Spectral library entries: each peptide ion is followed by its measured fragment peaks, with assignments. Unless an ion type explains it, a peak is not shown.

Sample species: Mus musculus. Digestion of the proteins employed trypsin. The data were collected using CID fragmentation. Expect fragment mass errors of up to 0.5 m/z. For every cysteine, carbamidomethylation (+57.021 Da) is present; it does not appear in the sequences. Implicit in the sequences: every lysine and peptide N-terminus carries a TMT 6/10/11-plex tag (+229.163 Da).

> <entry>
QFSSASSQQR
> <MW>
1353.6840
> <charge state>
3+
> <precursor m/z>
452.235
#peak_mz	rel. int.	Annotation
446.25	100	p-18(3+)
431.11	22	y3
366.75	21	b5-18(2+)
419.22	18	b6(2+)
375.72	17	b5(2+)
303.12	17	y2 or y5(2+)
605.11	16	y5
526.70	9	b8(2+)
338.67	5	y6(2+)
679.28	5	b4
750.24	4	b5
590.80	4	b9(2+)
382.08	4	y7(2+)
606.22	4	y5+i
592.07	3	b3
432.05	3	y3+i
Probability: 99%

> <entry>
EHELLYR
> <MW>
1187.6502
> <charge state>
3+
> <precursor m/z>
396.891
#peak_mz	rel. int.	Annotation
313.29	100	b3(2+)
451.29	63	y3
496.41	63	b2
369.78	59	b4(2+)
390.96	58	p-18(3+)
564.31	55	y4
338.21	43	y2
248.77	31	b2(2+)
693.35	15	y5
625.21	15	b3
359.27	12	b1
426.39	10	b5(2+)
175.20	10	y1
565.30	9	y4+i
452.31	8	y3+i
226.14	5	y3(2+)
468.26	4	a2
282.79	3	y4(2+)
694.31	3	y5+i
347.36	3	y5(2+)
415.99	3	y6(2+)
136.10	2	Y immonium
626.14	1	b3+i
Probability: 99%

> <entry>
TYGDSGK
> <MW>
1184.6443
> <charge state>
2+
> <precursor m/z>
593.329
#peak_mz	rel. int.	Annotation
520.15	100	y3
666.10	85	b4
584.11	44	p-18(2+)
855.14	25	y6
692.16	12	y5
331.17	10	b1
667.11	9	b4+i
494.19	7	b2
856.15	7	y6+i
521.25	6	y3+i
376.20	6	y1
433.28	5	y2
551.11	4	b3
303.14	4	a1
753.17	4	b5
635.17	4	y4
552.18	2	b3+i
693.16	2	y5+i
Probability: 99%

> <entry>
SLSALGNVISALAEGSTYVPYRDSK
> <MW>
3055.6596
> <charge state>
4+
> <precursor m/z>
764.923
#peak_mz	rel. int.	Annotation
497.88	100	y6(2+)
1032.37	69	b19(2+)
973.75	45	b18-18(2+)
547.42	45	y7(2+)
751.60	35	y11(2+)
628.98	27	y8(2+)
678.35	20	b12(2+)
815.92	18	y12(2+)
722.99	17	y10(2+)
892.16	15	b17-18(2+)
850.88	15	b16(2+)
714.42	14	b13(2+)
908.14	10	y14(2+)
704.96	9	b13-18(2+)
543.03	9	b9(2+)
982.59	6	b18(2+)
1043.60	5	y17(2+)
778.37	4	b14(2+)
Probability: 99%